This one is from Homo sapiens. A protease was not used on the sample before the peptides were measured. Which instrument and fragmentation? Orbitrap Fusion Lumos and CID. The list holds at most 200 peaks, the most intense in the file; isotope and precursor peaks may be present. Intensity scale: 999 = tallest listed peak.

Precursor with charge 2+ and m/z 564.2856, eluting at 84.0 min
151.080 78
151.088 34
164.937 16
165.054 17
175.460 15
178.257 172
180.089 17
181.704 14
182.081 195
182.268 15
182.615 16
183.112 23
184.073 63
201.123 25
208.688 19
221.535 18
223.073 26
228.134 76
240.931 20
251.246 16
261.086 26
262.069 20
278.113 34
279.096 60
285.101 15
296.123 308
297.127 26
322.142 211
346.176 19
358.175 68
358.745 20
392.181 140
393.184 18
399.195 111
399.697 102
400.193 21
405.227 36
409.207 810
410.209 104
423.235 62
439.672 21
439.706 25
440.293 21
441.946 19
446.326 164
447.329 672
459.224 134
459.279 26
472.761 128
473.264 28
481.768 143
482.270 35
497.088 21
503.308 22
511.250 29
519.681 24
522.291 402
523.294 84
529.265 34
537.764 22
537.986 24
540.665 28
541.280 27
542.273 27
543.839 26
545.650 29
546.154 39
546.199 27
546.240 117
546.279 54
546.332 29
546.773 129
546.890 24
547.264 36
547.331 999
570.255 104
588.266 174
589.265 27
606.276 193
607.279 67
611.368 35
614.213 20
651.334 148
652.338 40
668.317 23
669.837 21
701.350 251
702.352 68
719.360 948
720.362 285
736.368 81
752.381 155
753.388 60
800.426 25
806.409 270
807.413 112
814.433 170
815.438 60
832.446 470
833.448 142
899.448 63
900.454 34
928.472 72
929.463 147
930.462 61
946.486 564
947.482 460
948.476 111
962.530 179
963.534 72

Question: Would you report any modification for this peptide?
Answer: No, none.

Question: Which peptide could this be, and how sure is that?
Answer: EVFTEILNY, high, 99%

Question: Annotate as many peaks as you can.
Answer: y1 182.081 | y2 296.123 | y3 409.207 | y4 522.291 | y5 651.334 | y6 752.381 | y7 899.448 | b5 606.276 | b6 719.360 | b7 832.446 | b8 946.486 | y2-H2O 278.113 | y2-NH3 279.096 | y3-NH3 392.181 | b3-H2O 358.175 | b4-H2O 459.224 | b5-H2O 588.266 | b6-H2O 701.350 | b7-H2O 814.433 | b8-H2O 928.472 | b8-NH3 929.463 | a2 201.123 | int LN 228.134 | y2 isotope 297.127 | y3-NH3 isotope 393.184 | y3 isotope 410.209 | y4 isotope 523.294 | b5-H2O isotope 589.265 | b5 isotope 607.279 | y5 isotope 652.338 | b6-H2O isotope 702.352 | b6 isotope 720.362 | y6 isotope 753.388 | b7-H2O isotope 815.438 | b7 isotope 833.448 | y7 isotope 900.454 | b8-NH3 isotope 930.462 | b8 isotope 947.482

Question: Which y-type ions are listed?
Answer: y1, y2, y3, y4, y5, y6 and y7.